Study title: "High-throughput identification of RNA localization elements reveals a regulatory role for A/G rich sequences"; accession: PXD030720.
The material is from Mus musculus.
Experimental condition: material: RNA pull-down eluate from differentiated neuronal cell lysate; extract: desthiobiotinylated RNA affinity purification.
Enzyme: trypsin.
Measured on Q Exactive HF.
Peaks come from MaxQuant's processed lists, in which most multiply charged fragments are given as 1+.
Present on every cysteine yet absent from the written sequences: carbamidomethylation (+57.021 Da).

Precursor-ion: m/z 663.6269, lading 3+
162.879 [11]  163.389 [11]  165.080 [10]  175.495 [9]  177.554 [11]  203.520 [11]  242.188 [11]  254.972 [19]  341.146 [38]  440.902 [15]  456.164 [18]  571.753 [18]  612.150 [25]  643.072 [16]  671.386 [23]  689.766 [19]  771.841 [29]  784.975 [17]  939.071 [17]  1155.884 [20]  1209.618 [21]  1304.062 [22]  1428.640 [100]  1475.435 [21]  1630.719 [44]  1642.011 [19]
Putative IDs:
- EASAAMTNSSDRPCQAHR: 0.60
Observed mass: 1987.859 Da
Fragment assignments: b_4-H2O = 341.146, y_13-NH3 2+ = 771.841, y_12 = 1428.640, y_14 = 1630.719